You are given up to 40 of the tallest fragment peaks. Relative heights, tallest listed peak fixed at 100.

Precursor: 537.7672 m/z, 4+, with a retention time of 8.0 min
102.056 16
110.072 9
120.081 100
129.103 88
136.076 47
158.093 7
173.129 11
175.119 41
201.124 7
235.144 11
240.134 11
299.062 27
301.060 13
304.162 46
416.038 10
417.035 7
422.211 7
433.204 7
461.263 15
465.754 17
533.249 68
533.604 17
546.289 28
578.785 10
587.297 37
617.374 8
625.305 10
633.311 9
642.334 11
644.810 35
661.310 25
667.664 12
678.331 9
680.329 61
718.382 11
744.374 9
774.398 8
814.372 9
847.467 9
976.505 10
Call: FNRDQKADQDRLDLEER
ID confidence: 99%
Mods: none; Calculated monoisotopic mass: 2147.0356 Da; Precursor error: +1.9 ppm
Fragment assignments: 102.056 [imm(E)], 120.081 [imm(F)], 158.093 [y1-NH3], 175.119 [y1], 304.162 [y2], 422.211 [b7-NH3^2], 433.204 [y3], 465.754 [y7^2], 533.249 [b4], 546.289 [y4], 578.785 [y9-NH3^2], 587.297 [y9^2], 633.311 [a5], 644.810 [y10^2], 661.310 [b5], 667.664 [y16^3], 680.329 [y11^2], 744.374 [b12^2], 774.398 [y6]

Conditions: Source organism: Homo sapiens. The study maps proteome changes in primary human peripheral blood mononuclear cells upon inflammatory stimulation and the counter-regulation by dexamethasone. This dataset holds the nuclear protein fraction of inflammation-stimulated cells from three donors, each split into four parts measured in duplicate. The sample: material: peripheral blood mononuclear cells; treatment: inflammatory stimulation; extract: nuclear proteins; method: Q Exactive LC-MS/MS. Proteolysis was carried out with trypsin. Fragmentation used: HCD.